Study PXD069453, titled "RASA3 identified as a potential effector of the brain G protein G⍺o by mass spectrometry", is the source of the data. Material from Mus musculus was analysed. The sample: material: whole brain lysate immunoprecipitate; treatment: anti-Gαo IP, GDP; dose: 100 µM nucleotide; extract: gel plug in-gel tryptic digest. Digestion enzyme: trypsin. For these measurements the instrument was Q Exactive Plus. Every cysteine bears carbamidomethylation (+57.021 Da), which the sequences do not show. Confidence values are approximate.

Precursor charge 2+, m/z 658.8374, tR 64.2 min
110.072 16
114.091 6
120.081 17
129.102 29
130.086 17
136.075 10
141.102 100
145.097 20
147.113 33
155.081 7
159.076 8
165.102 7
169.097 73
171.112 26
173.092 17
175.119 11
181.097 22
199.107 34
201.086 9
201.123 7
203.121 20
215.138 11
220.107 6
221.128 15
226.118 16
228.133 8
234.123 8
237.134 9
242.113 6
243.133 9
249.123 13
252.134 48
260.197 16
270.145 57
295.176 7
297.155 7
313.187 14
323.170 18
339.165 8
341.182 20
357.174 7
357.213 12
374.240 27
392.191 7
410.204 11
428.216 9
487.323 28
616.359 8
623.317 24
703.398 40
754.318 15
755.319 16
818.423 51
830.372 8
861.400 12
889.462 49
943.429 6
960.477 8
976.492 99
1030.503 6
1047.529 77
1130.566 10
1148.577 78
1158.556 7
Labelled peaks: y1-H2O+ at 129.102 | y1-NH3+ at 130.086 | a2+ at 141.102 | internal TA-CO at 145.097 | y1+ at 147.113 | internal TA-H2O at 155.081 | internal AS at 159.076 | b2+ at 169.097 | internal PT-CO at 171.112 | internal TA at 173.092 | internal PT-H2O at 181.097 | internal PT at 199.107 | internal EL-CO at 215.138 | internal LN at 228.133 | internal EL at 243.133 | b3-H2O+ at 252.134 | y2+ at 260.197 | b3+ at 270.145 | a4+ at 313.187 | b4-H2O+ at 323.170 | internal ELN-H2O at 339.165 | b4+ at 341.182 | internal ELN at 357.174 | y3-NH3+ at 357.213 | y3+ at 374.240 | b5-H2O+ at 410.204 | b5+ at 428.216 | y4+ at 487.323 | y12++ at 623.317 | y6+ at 703.398 | y7+ at 818.423 | y8+ at 889.462 | b10+ at 943.429 | y9+ at 976.492 | y10-NH3+ at 1030.503 | y10+ at 1047.529 | y11-H2O+ at 1130.566 | y11+ at 1148.577
Possible identities:
- APTASADSELNLK 99%
Modified residues: none | Elemental formula: C55H93N15O22 | Monoisotopic mass: 1315.6620 Da | Error: -1.3 ppm | Backbone bonds with an ion: 11 of 12 | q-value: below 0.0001